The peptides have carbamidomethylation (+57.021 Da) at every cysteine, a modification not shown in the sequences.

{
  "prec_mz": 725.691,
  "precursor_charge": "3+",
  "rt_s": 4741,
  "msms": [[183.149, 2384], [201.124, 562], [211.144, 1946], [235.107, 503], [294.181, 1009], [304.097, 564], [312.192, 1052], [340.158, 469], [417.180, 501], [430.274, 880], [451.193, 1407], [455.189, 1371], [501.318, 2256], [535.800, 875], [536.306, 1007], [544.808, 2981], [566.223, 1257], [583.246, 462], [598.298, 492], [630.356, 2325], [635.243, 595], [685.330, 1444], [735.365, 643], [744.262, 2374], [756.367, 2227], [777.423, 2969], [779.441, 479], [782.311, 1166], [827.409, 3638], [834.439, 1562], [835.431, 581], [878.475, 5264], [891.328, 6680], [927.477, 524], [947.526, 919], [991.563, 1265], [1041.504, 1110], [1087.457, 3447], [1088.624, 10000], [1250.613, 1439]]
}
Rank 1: EPGGQDCFPVPLTFEAALAR
Estimated probability: 90%
Modifications: only the fixed ones
Explained intensity: 73%
Cleavages seen: 9 of 19
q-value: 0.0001
Protein: Receptor-type tyrosine-protein phosphatase U (PTPRU, Q92729)
Protein positions: 640-659
Species: Homo sapiens
Measured neutral mass: 2174.051 Da
Order not fixed by the main ion series: E1-C7, P9-V10, A17-R20
Interpreted peaks: int. PL-CO = 183.149; int. PL = 211.144; int. PVP = 294.181; int. PLT = 312.192; y4 = 430.274; b5-H2O = 451.193; int. PGGQD = 455.189; y5 = 501.318; y10-H2O 2+ = 535.800; y10-H2O 2+ isotope = 536.306; y10 2+ = 544.808; b6-H2O = 566.223; y6 = 630.356; b7 = 744.262; y7 = 777.423; y8 = 878.475; b8 = 891.328; y9 = 991.563; b10 = 1087.457; y10 = 1088.624

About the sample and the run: Organism: Homo sapiens. Six colorectal cancer cell lines were exposed to lipopolysaccharide or left untreated to mimic perioperative bacterial product exposure. Their secretomes were split into soluble and extracellular vesicle fractions and profiled by label-free proteomics. Conditioned medium collected after 18 h ± LPS, concentrated, ultracentrifuged into EV pellet and soluble fraction; SDS-PAGE, lanes cut in 3 slices, in-gel trypsin digestion; nanoLC C18 60 min gradient, Q Exactive top-10 HCD DDA. Sample conditions: health: colorectal cancer. The sample was digested using trypsin. Fragmentation: HCD; instrument: Q Exactive.